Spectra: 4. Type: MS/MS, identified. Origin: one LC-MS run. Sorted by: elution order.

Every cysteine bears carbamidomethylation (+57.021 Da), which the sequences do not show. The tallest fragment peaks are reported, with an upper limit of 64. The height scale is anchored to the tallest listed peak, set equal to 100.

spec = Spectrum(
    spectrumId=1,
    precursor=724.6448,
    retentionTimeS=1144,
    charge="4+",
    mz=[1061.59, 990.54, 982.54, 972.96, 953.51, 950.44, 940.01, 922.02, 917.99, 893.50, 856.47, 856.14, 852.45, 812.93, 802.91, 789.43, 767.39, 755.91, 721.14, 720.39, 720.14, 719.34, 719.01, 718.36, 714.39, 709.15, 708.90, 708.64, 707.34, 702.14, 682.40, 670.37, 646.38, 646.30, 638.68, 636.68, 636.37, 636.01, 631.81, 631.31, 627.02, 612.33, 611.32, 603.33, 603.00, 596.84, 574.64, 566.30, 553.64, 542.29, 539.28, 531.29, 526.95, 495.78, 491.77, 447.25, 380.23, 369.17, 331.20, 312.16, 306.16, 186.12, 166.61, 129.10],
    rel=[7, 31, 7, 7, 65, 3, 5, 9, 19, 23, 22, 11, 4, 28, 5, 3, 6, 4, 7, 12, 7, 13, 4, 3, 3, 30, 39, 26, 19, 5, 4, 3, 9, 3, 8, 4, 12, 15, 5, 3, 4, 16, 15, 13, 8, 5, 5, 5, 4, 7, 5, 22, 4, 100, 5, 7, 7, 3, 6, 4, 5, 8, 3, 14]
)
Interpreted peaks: 611.32 = y(5); 306.16 = y(5)²⁺; 893.50 = y(8); 447.25 = y(8)²⁺; 990.54 = y(9); 495.78 = y(9)²⁺; 1061.59 = y(10); 531.29 = y(10)²⁺; 636.37 = y(12)²⁺; 767.39 = y(14)²⁺; 802.91 = y(15)²⁺; 852.45 = y(16)²⁺; 638.68 = y(18)³⁺; 856.14 = y(24)³⁺; 670.37 = b(7); 982.54 = b(10); 491.77 = b(10)²⁺; 596.84 = b(12)²⁺; 646.38 = b(13)²⁺; 812.93 = b(16)²⁺; 542.29 = b(16)³⁺; 574.64 = b(17)³⁺; 917.99 = b(18)²⁺; 612.33 = b(18)³⁺; 953.51 = b(19)²⁺; 636.01 = b(19)³⁺; 312.16 = b(4)-H2O; 708.64 = p-CH4SO⁴⁺; 720.14 = p-H2O⁴⁺; 720.39 = p-NH3⁴⁺; 186.12 = internal GK; 380.23 = internal PPGK; 708.90 = p-CH4SO⁴⁺ isotope; 709.15 = p-CH4SO⁴⁺ 2nd isotope; 856.47 = y(24)³⁺ isotope
Suggested sequence: GSGKPSRPSKPIVAM[Oxidation]DPIAPPGKPQNPR
How sure: 90%
Competing matches: nothing close
Chemical formula: C126H211N39O37S
Mass error: -1.7 ppm
Measured neutral mass: 2894.550 Da
Residues whose order the peaks leave open: G1-K4, P5-R7, P8-K10, P11-I12, M15-D16, P21-K23, P24-R28

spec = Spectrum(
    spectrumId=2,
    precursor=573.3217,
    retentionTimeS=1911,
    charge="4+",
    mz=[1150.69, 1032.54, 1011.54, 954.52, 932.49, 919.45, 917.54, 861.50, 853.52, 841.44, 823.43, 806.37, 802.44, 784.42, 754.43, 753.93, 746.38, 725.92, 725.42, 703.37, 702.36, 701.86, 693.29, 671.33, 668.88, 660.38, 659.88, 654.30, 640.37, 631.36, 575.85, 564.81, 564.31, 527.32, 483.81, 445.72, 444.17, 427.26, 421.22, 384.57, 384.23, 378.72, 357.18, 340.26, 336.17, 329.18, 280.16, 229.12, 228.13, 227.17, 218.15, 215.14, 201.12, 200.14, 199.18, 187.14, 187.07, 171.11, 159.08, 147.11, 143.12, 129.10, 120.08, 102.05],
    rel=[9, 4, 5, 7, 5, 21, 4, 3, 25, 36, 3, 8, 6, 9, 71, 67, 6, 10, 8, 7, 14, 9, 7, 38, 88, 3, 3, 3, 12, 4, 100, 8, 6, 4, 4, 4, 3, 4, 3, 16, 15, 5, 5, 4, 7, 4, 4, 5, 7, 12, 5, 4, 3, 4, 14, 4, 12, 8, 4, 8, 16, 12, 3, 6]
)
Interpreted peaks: 147.11 = y(1); 218.15 = y(2); 853.52 = y(8); 427.26 = y(8)²⁺; 483.81 = y(9)²⁺; 527.32 = y(10)²⁺; 1150.69 = y(11); 575.85 = y(11)²⁺; 384.23 = y(11)³⁺; 640.37 = y(12)²⁺; 668.88 = y(13)²⁺; 725.42 = y(14)²⁺; 753.93 = y(15)²⁺; 671.33 = b(6); 336.17 = b(6)²⁺; 784.42 = b(7); 841.44 = b(8); 421.22 = b(8)²⁺; 954.52 = b(9); 1011.54 = b(10); 129.10 = y(1)-H2O; 200.14 = y(2)-H2O; 201.12 = y(2)-NH3; 631.36 = y(12)-H2O²⁺; 659.88 = y(13)-H2O²⁺; 654.30 = b(6)-NH3; 823.43 = b(8)-H2O; 143.12 = internal IG-CO; 159.08 = internal GE-CO; 171.11 = internal IG; 187.07 = internal GE; 228.13 = internal GIG; 329.18 = internal KAE; 357.18 = internal NEI; 444.17 = internal AENE; 102.05 = E immonium; 384.57 = y(11)³⁺ isotope; 660.38 = y(13)-H2O²⁺ isotope; 725.92 = y(14)²⁺ isotope; 754.43 = y(15)²⁺ isotope
Suggested sequence: VKAENEIGIGEPSLPSRPVVAK
How sure: 98%
Competing matches: nothing close
Chemical formula: C101H172N28O32
Mass error: -5.0 ppm
Measured neutral mass: 2289.258 Da
Residues whose order the peaks leave open: V1-E6, P15-V20

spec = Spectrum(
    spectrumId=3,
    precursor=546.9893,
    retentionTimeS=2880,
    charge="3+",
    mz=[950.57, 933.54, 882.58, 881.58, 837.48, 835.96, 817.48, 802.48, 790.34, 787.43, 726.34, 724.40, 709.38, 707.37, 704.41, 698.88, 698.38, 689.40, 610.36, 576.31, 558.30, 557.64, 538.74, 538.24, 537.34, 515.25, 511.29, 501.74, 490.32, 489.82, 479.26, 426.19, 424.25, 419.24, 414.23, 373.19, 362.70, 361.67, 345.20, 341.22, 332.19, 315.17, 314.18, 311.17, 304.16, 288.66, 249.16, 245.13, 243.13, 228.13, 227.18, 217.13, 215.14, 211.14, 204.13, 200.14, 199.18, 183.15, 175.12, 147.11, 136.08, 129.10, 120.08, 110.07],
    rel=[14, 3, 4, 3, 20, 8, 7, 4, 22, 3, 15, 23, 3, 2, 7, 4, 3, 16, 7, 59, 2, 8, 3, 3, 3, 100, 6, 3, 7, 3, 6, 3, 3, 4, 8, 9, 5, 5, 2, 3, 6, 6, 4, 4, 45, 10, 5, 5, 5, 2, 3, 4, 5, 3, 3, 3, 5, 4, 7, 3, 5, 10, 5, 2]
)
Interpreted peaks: 147.11 = y(1); 204.13 = y(2); 332.19 = y(3); 479.26 = y(4); 576.31 = y(5); 288.66 = y(5)²⁺; 689.40 = y(6); 345.20 = y(6)²⁺; 802.48 = y(7); 414.23 = b(4); 511.29 = b(5); 610.36 = b(6); 724.40 = b(7); 362.70 = b(7)²⁺; 837.48 = b(8); 419.24 = b(8)²⁺; 950.57 = b(9); 129.10 = y(1)-H2O; 314.18 = y(3)-H2O; 315.17 = y(3)-NH3; 211.14 = b(2)-NH3; 707.37 = b(7)-NH3; 933.54 = b(9)-NH3; 311.17 = internal PVN; 341.22 = internal NLL; 373.19 = internal PFQ; 424.25 = internal PVNL; 537.34 = internal PVNLL; 120.08 = F immonium
Suggested sequence: KVGEPVNLLIPFQGK
How sure: 99%
Competing matches: nothing close
Chemical formula: C77H127N19O20
Mass error: -2.7 ppm
Measured neutral mass: 1637.946 Da
Residues whose order the peaks leave open: K1-E4

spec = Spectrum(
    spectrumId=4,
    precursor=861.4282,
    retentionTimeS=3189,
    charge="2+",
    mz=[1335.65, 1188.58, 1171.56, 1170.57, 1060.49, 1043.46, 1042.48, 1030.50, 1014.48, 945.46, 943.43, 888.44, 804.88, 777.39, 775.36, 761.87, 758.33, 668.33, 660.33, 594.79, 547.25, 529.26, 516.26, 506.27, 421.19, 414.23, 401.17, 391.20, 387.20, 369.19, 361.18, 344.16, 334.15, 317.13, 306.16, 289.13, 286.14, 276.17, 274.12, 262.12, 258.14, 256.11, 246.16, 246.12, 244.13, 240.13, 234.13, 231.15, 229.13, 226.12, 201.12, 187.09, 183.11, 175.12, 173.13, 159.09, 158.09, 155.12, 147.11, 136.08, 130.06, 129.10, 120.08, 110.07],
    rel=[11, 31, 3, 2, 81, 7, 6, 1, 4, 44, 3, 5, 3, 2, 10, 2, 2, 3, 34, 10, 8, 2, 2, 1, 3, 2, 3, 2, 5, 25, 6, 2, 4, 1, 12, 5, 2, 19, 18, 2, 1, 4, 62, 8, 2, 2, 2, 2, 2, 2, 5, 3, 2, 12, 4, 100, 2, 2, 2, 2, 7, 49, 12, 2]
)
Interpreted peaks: 175.12 = y(1); 246.16 = y(2); 361.18 = y(3); 547.25 = y(5); 660.33 = y(6); 775.36 = y(7); 888.44 = y(8); 945.46 = y(9); 1060.49 = y(10); 1188.58 = y(11); 594.79 = y(11)²⁺; 1335.65 = y(12); 668.33 = y(12)²⁺; 804.88 = y(14)²⁺; 201.12 = b(2); 387.20 = b(3); 777.39 = b(6); 158.09 = y(1)-NH3; 229.13 = y(2)-NH3; 344.16 = y(3)-NH3; 758.33 = y(7)-NH3; 1042.48 = y(10)-H2O; 1043.46 = y(10)-NH3; 1170.57 = y(11)-H2O; 1171.56 = y(11)-NH3; 183.11 = b(2)-H2O; 369.19 = b(3)-H2O; 516.26 = b(4)-H2O; 173.13 = a(2); 244.13 = internal KN[Deamidated]; 246.12 = internal SW-CO; 256.11 = internal SW-H2O; 274.12 = internal SW; 276.17 = internal FK; 286.14 = internal N[Deamidated]GL; 306.16 = internal WF-CO; 334.15 = internal WF; 391.20 = internal FKN[Deamidated]; 401.17 = internal N[Deamidated]GLD; 414.23 = internal KN[Deamidated]GL; 421.19 = internal SWF; 120.08 = F immonium; 159.09 = W immonium
Suggested sequence: ISWFKN[Deamidated]GLDLGEDAR
How sure: 99%
Competing matches: nothing close
Chemical formula: C77H116N20O25
Mass error: -0.1 ppm
Measured neutral mass: 1720.842 Da
Residues whose order the peaks leave open: G11-E12

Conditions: Derived from Homo sapiens. Sample details: clinical group: histologically normal; time: fetal; material: heart; extract: SDS-PAGE gel protein fractionation; method: gel fractionation, LTQ Orbitrap Velos; fraction: 04. Digested with trypsin. Fragmentation was carried out by HCD.